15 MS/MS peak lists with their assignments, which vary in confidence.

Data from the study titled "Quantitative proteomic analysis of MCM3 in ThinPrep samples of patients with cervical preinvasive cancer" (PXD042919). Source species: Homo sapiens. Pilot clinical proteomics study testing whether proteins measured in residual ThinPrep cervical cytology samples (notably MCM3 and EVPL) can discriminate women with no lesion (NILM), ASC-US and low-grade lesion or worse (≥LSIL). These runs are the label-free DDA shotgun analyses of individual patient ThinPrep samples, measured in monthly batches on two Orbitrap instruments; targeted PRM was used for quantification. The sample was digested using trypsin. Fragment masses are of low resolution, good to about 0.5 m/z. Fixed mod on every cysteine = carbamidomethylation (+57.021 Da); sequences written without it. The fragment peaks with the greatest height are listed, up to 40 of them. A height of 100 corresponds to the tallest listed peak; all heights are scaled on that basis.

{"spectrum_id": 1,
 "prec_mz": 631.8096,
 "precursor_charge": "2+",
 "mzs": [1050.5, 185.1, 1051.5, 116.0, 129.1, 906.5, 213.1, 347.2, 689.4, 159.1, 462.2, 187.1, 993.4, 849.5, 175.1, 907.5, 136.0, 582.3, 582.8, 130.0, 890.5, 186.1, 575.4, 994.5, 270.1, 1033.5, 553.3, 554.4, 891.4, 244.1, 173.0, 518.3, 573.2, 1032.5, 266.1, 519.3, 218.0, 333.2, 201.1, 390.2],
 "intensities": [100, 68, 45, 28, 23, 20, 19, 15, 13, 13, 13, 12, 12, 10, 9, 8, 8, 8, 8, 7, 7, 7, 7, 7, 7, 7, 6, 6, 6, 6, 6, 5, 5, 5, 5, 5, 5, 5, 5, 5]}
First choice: VIGSGCNLD(+14.02)SAR, fairly high
Precursor mass error: -3.0 ppm
Backbone bonds with an ion: 10 of 11
Fragment matches: 1050.5 y(10), 185.1 a(2), 1051.5 y(10) iso1, 906.5 y(8), 213.1 b(2), 689.4 y(6), 462.2 y(4), 993.4 y(9), 849.5 y(7), 175.1 y(1), 907.5 y(8) iso1, 582.3 y(11)^2, 575.4 y(5), 994.5 y(9) iso1, 270.1 b(3), 1033.5 y(10)-NH3, 1032.5 y(10)-H2O, 333.2 y(3)

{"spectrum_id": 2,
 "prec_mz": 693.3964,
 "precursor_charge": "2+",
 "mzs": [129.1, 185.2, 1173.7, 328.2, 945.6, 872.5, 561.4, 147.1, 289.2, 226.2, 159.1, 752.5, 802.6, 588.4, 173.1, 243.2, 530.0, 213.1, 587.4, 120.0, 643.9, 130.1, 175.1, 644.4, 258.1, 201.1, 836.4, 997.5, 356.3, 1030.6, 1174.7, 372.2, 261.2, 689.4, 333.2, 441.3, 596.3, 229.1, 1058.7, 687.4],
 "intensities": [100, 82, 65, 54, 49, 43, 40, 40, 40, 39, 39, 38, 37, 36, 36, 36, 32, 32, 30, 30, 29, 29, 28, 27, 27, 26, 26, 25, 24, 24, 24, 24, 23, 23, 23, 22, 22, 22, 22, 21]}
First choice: VLDLE(+14.02)LKGDIEK, fairly high
Precursor mass error: -2.2 ppm
Backbone bonds with an ion: 8 of 11
Species: Homo sapiens
Fragment matches: 129.1 y(1)-H2O, 185.2 a(2), 1173.7 y(10), 328.2 b(3), 945.6 y(8), 561.4 y(5), 147.1 y(1), 802.6 y(7), 530.0 y(9)^2, 213.1 b(2), 587.4 y(10)^2, 643.9 y(11)^2, 258.1 y(2)-H2O, 1174.7 y(10) iso1, 372.2 y(3)-NH3, 689.4 y(6), 441.3 b(4), 1058.7 y(9)

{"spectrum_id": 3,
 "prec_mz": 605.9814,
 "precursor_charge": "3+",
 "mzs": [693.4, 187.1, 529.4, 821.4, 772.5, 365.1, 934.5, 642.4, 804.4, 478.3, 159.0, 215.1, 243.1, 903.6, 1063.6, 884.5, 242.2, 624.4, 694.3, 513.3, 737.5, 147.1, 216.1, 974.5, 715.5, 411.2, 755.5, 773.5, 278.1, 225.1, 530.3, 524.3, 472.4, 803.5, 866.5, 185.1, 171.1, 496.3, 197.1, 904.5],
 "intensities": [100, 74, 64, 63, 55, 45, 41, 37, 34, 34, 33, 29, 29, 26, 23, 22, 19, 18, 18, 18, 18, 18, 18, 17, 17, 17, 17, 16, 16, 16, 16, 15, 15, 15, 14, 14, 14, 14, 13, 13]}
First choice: LGNGVQCLAMGWGLLGR(+14.02), medium
Fragment matches: 529.4 y(5), 772.5 y(7), 159.0 Imm-W, 903.6 y(8), 624.4 y(11)^2, 974.5 y(9), 715.5 y(6), 755.5 y(7)-NH3, 773.5 y(7) iso1, 530.3 y(5) iso1, 472.4 y(4), 904.5 y(8) iso1

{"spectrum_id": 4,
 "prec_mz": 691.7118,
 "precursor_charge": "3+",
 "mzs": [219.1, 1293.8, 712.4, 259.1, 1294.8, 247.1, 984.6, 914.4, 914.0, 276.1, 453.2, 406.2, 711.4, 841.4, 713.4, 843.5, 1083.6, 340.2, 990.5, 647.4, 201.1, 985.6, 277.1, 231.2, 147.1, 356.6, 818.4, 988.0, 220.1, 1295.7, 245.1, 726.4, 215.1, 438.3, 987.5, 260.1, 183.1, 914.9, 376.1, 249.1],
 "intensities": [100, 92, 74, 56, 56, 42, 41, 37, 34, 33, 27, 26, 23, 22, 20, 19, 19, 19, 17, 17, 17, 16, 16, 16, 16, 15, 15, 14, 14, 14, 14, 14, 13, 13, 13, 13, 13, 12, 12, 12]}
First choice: no confident match

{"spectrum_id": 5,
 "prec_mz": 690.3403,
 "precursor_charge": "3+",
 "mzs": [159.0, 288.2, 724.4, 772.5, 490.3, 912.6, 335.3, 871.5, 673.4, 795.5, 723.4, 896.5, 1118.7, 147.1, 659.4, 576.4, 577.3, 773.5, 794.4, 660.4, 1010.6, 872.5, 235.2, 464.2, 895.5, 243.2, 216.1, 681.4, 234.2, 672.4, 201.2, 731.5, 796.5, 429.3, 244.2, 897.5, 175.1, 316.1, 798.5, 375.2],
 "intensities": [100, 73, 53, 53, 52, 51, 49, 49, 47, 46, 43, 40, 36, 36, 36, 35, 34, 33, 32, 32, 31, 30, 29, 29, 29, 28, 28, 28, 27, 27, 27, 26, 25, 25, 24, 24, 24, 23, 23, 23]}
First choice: SAELNKEVSTNTAM(+15.99)IQ(+0.98)TSK, fairly high
Precursor mass error: -0.2 ppm
Backbone bonds with an ion: 13 of 18
Species: Homo sapiens
Fragment matches: 159.0 b(2), 288.2 b(3), 724.4 y(6), 772.5 b(7), 335.3 y(3), 871.5 b(8), 673.4 b(13)^2, 795.5 y(7), 896.5 y(8), 147.1 y(1), 773.5 b(7) iso1, 1010.6 y(9), 872.5 b(8) iso1, 464.2 y(4), 216.1 y(2)-H2O, 234.2 y(2), 201.2 b(4)^2, 796.5 y(7) iso1, 897.5 y(8) iso1

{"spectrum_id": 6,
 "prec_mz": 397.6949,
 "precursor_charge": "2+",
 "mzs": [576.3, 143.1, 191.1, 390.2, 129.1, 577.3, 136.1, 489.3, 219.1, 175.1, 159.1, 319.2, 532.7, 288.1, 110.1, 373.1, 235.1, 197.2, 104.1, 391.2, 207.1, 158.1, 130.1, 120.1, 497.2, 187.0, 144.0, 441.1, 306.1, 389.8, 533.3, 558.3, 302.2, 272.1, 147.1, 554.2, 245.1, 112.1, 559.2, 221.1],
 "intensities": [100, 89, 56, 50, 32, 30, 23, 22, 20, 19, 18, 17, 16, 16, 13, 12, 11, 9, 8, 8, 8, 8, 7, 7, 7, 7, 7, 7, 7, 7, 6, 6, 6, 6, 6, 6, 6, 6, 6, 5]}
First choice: SMSVAGSR, high
Precursor mass error: +0.0 ppm
Backbone bonds with an ion: 6 of 7
Species: Homo sapiens
Termini: one end was not made by the enzyme
Fragment matches: 576.3 y(6), 191.1 a(2), 390.2 y(4), 577.3 y(6) iso1, 489.3 y(5), 219.1 b(2), 175.1 y(1), 319.2 y(3), 288.1 b(3)-H2O, 104.1 Imm-M, 391.2 y(4) iso1, 158.1 y(1)-NH3, 306.1 b(3), 533.3 b(6), 558.3 y(6)-H2O, 302.2 y(3)-NH3

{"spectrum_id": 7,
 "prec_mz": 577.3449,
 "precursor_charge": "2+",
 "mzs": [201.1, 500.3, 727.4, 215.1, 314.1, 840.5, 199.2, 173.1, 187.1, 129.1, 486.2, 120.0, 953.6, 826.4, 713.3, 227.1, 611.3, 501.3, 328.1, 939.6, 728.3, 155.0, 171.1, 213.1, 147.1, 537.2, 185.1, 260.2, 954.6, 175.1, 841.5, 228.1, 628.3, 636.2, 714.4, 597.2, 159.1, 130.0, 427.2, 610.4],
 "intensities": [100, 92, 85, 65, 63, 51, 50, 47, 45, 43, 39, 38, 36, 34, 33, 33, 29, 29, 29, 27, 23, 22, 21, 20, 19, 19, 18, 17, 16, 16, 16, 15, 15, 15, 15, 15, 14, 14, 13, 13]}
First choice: AELIVQPE(+14.02)LK, fairly high
Precursor mass error: -0.2 ppm
Backbone bonds with an ion: 7 of 9
Species: Homo sapiens
Fragment matches: 201.1 b(2), 500.3 y(4), 727.4 y(6), 314.1 b(3), 840.5 y(7), 173.1 a(2), 129.1 y(1)-H2O, 953.6 y(8), 611.3 y(5)-NH3, 501.3 y(4) iso1, 728.3 y(6) iso1, 147.1 y(1), 260.2 y(2), 954.6 y(8) iso1, 841.5 y(7) iso1, 628.3 y(5), 427.2 b(4), 610.4 y(5)-H2O

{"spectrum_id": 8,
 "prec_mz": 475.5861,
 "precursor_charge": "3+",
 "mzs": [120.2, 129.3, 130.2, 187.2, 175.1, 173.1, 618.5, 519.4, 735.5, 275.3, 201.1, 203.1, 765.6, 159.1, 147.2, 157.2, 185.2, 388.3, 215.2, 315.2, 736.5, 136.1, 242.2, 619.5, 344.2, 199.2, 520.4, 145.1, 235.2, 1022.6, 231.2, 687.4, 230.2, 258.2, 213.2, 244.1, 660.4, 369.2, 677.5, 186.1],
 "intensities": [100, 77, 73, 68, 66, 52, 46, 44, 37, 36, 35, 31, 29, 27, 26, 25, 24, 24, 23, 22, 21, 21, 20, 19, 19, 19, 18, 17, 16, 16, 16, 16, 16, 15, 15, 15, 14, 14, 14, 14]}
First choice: TTAENE(+14.02)FVMLKK, medium or TTAE(+14.02)NEFVMLKK, very low
The site of the modification is ambiguous.
Species: Homo sapiens
Fragment matches, taking the likeliest candidate: 120.2 Imm-F, 129.3 y(1)-H2O, 175.1 a(2), 618.5 y(5), 519.4 y(4), 275.3 y(2), 203.1 b(2), 765.6 y(6), 147.2 y(1), 185.2 b(2)-H2O, 388.3 y(3), 619.5 y(5) iso1, 520.4 y(4) iso1, 1022.6 y(8), 660.4 b(6)

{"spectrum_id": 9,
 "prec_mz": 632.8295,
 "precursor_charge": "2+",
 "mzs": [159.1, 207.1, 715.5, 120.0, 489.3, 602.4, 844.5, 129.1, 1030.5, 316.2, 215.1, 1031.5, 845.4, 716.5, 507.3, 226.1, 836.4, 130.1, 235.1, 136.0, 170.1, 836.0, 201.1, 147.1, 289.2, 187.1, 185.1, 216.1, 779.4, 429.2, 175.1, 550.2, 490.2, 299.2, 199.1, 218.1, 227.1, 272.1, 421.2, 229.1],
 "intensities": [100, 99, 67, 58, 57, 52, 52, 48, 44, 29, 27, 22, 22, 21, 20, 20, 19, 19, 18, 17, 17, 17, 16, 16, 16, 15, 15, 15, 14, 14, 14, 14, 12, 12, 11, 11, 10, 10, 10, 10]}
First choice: SFWELIGE(+14.02)AAK, fairly high
Precursor mass error: -4.3 ppm
Backbone bonds with an ion: 8 of 10
Species: Homo sapiens
Fragment matches: 159.1 Imm-W, 207.1 a(2), 715.5 y(7), 120.0 Imm-F, 489.3 y(5), 602.4 y(6), 844.5 y(8), 129.1 y(1)-H2O, 1030.5 y(9), 1031.5 y(9) iso1, 845.4 y(8) iso1, 716.5 y(7) iso1, 235.1 b(2), 201.1 y(2)-NH3, 147.1 y(1), 289.2 y(3), 550.2 b(4), 490.2 y(5) iso1, 218.1 y(2), 272.1 y(3)-NH3, 421.2 b(3)

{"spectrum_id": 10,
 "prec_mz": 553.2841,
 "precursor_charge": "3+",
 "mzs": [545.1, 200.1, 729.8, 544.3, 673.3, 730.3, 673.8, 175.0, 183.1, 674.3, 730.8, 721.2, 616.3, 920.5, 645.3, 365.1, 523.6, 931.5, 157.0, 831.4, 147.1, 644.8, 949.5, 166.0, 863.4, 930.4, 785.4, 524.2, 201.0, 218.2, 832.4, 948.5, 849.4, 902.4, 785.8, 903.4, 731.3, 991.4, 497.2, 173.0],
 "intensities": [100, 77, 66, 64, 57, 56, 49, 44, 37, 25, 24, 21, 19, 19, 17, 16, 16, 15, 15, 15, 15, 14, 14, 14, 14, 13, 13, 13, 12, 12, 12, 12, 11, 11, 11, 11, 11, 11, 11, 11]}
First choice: AQLGGPE(+14.02)AAKSDETAAK, fairly high
Precursor mass error: -0.8 ppm
Backbone bonds with an ion: 9 of 16
Species: Homo sapiens
Fragment matches: 200.1 b(2), 729.8 y(15)^2, 673.3 y(14)^2, 183.1 b(2)-NH3, 616.3 y(12)^2 or y(6)-H2O, 920.5 y(9), 645.3 y(13)^2, 147.1 y(1), 524.2 b(6), 218.2 y(2), 849.4 y(8), 991.4 y(10)

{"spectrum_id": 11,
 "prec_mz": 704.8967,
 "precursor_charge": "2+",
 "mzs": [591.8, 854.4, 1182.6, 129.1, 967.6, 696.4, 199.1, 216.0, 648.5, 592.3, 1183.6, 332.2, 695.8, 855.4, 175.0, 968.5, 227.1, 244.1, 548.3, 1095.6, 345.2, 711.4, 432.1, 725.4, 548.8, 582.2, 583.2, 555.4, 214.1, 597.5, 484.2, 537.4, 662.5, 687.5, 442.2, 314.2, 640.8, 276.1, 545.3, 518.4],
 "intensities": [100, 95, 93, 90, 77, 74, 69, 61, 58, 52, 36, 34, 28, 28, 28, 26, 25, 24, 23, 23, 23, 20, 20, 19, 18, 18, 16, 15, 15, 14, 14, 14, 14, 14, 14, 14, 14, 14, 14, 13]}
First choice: IISKIE(+14.02)NHEGVR, medium or IISKIENHE(+14.02)GVR, very low
The site of the modification is ambiguous.
Fragment matches, taking the likeliest candidate: 591.8 y(10)^2, 854.4 y(7), 1182.6 y(10), 967.6 y(8), 199.1 a(2), 648.5 y(11)^2, 1183.6 y(10) iso1, 695.8 parent-H2O^2, 855.4 y(7) iso1, 175.0 y(1), 968.5 y(8) iso1, 227.1 b(2), 548.3 y(9)^2, 1095.6 y(9), 711.4 y(6), 555.4 b(5), 597.5 y(5), 484.2 y(8)^2, 537.4 b(5)-H2O, 442.2 b(4) or y(4)-H2O, 314.2 b(3)

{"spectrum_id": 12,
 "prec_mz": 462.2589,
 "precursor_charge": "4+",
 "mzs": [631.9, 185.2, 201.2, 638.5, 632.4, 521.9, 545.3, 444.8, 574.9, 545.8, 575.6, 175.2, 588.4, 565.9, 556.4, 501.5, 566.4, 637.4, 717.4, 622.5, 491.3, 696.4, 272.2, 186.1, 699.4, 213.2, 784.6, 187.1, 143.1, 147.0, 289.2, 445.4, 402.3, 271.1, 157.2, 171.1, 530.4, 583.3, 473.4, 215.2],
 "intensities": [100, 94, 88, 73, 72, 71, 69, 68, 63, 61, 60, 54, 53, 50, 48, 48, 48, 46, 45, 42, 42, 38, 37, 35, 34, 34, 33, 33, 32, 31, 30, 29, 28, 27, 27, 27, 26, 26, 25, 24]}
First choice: VLAGDKNFITAE(+14.02)ELRR, low or VLAGDKNFITAEE(+14.02)LRR, very low or VLAGDKNFITAEELR(+14.02)R, very low
The site of the modification is ambiguous.
Species: Homo sapiens
Fragment matches, taking the likeliest candidate: 631.9 y(10)^2, 185.2 a(2), 574.9 y(9)^2, 175.2 y(1), 565.9 b(11)^2, 501.5 y(8)^2, 637.4 b(12)^2, 696.4 y(11)^2, 213.2 b(2), 157.2 y(1)-H2O, 171.1 b(4)^2, 530.4 b(10)^2, 583.3 y(15)^3

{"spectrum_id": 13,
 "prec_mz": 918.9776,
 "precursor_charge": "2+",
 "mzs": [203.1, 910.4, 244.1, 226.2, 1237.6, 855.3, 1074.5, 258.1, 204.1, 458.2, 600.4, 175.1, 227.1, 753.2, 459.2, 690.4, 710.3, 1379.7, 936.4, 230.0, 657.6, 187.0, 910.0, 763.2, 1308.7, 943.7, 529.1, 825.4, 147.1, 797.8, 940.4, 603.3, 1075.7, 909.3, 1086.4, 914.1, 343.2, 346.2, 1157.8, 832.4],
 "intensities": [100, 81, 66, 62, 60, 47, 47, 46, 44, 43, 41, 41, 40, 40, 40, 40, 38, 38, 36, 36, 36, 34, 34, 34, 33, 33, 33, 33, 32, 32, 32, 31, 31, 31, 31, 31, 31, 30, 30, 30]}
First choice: KDVDAAYMNKVE(+14.02)LQAK, medium or KDVDAAYMNK(+14.02)VELQAK, very low
The site of the modification is ambiguous.
Fragment matches, taking the likeliest candidate: 244.1 b(2), 226.2 b(2)-H2O, 1237.6 y(10), 1074.5 y(9), 458.2 b(4), 600.4 b(6), 690.4 y(12)^2, 1379.7 y(12), 910.0 parent-H2O^2, 763.2 b(7), 1308.7 y(11), 943.7 y(8), 147.1 y(1), 1075.7 y(9) iso1, 343.2 b(3), 346.2 y(3)

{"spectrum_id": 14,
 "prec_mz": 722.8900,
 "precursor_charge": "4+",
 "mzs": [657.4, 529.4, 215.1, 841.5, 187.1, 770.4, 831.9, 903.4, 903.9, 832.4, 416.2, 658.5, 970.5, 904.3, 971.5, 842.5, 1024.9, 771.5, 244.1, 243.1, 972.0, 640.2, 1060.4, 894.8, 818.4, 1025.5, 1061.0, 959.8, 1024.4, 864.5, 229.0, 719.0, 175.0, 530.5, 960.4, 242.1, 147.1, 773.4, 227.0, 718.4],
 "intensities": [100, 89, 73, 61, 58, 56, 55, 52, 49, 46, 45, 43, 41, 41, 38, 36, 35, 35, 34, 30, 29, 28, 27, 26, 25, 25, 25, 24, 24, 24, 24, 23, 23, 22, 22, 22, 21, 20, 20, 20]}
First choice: no confident match

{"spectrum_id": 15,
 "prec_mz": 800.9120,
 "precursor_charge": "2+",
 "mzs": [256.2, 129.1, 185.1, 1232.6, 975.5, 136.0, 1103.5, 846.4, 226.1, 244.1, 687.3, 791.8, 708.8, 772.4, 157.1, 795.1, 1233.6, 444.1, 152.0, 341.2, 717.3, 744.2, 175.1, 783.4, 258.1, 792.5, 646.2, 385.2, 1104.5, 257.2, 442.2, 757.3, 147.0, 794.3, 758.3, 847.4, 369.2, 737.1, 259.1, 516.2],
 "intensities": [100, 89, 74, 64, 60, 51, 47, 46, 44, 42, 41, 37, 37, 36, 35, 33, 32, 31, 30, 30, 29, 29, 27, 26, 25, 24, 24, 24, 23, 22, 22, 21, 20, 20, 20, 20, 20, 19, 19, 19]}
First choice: LAALEQEEAE(+14.02)AREK, low or LAALEQEEAEAR(+14.02)EK, very low or LAALEQEEAEARE(+14.02)K, very low
The site of the modification is ambiguous.
Species: Homo sapiens
Fragment matches, taking the likeliest candidate: 256.2 b(3), 129.1 y(1)-H2O, 185.1 b(2), 1232.6 y(10), 975.5 y(8), 1103.5 y(9), 846.4 y(7), 791.8 parent-H2O^2, 708.8 y(12)^2, 157.1 a(2), 1233.6 y(10) iso1, 717.3 y(6), 744.2 y(13)^2, 258.1 y(2)-H2O, 646.2 y(5), 1104.5 y(9) iso1, 147.0 y(1), 847.4 y(7) iso1, 369.2 b(4)